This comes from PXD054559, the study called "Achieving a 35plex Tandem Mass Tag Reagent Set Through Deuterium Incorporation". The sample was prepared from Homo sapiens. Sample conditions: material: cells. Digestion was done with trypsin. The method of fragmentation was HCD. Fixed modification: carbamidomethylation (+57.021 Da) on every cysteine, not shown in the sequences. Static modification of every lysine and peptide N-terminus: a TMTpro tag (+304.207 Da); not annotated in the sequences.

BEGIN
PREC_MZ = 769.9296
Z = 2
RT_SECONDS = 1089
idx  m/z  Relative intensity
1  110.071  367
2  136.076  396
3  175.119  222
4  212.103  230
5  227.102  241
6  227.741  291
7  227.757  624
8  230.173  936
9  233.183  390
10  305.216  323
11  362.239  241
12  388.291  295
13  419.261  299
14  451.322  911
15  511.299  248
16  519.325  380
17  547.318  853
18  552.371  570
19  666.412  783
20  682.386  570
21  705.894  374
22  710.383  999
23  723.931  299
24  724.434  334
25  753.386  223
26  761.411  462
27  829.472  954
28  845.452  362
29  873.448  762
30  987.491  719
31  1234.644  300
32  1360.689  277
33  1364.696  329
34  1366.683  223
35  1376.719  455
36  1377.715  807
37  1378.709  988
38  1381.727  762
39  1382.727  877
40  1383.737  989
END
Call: GGQYYNTK 99%
Modified residues: only the fixed ones | Theoretical neutral mass: 1537.8386 Da | Precursor mass error: +3.9 ppm | Bonds covered: 7 of 7 | Source protein: G-patch domain and KOW motifs-containing protein (GPKOW, Q92917) | Residues: 373-380 | Organism: Homo sapiens | Precursor neutral mass: 1537.845 Da | Order not shown by the fragments: none
Fragment assignments: y1 (451.32), y2 (552.37), y3 (666.41), y4 (829.47), b1 (362.24), b2 (419.26), b3 (547.32), b4 (710.38), b5 (873.45), b6 (987.49), a3 (519.33), a4 (682.39), a5 (845.45), precursor-NH3++ (761.41), imm(Y) (136.08), tag ion (305.22)